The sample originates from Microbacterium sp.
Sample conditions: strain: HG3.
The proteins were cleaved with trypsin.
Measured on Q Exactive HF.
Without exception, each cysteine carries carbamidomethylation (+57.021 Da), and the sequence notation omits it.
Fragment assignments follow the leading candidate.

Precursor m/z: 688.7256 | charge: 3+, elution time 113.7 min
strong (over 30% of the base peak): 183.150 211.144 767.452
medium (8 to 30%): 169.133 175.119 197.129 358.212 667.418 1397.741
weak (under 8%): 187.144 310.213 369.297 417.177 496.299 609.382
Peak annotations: 175.119 = y1, 496.299 = y4, 609.382 = y5, 767.452 = y7, 1397.741 = y13, 211.144 = b2, 310.213 = b3, 667.418 = b6, 183.150 = a2, 169.133 = internal PV-CO, 197.129 = internal PV, 358.212 = internal PLF, 417.177 = internal PGFD
Sequence: LPVPLFPGFDTLGTLAHLR - probable, 90%
Molecular formula: C99H154N24O24
Calculated mass: 2063.1568 Da
Mass error: -0.9 ppm
Bond coverage: 7 of 18
Precursor neutral mass: 2063.155 Da
Order taken from the database: L1-P2, P4-F6, P7-L12, G13-T14, A16-L18